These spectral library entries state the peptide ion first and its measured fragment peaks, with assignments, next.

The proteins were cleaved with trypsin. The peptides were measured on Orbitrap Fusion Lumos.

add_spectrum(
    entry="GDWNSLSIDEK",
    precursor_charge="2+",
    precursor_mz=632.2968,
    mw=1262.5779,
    ions={120.081: 69, 129.102: (69, "y1-H2O"), 130.086: (34, "y1-NH3"), 136.076: 271, 143.118: 68, 147.113: (74, "y1"), 159.092: (252, "Imm-W"), 173.129: 81, 175.119: 103, 187.144: 60, 193.097: 34, 201.123: 49, 221.092: 112, 248.160: 60, 258.145: (74, "y2-H2O"), 270.145: 37, 276.156: (57, "y2"), 278.114: 228, 284.103: 42, 295.111: 34, 363.202: 86, 373.174: (36, "y3-H2O"), 391.184: (75, "y3"), 416.251: 322, 426.210: 55, 573.277: 39, 579.312: 160, 591.298: (153, "y5"), 593.302: 43, 621.299: 52, 626.295: 107, 657.305: 64, 662.351: 42, 704.384: (53, "y6"), 723.349: 116, 726.345: 126, 730.405: 43, 733.310: 55, 741.372: 58, 787.452: 35, 791.409: (141, "y7"), 805.375: 48, 809.417: 179, 818.398: 54, 822.377: 60, 869.433: 40, 873.415: (277, "b8"), 888.432: (60, "y8-NH3"), 892.423: 36, 905.457: (78, "y8"), 906.445: 55, 919.432: 147, 947.436: 46, 975.434: 56, 979.516: 35, 1031.487: 87, 1036.540: 106, 1043.515: 41, 1048.521: 141, 1062.523: 40, 1085.505: 49, 1100.540: 84, 1218.612: 128, 1263.638: 1000}
)
Match probability: 99%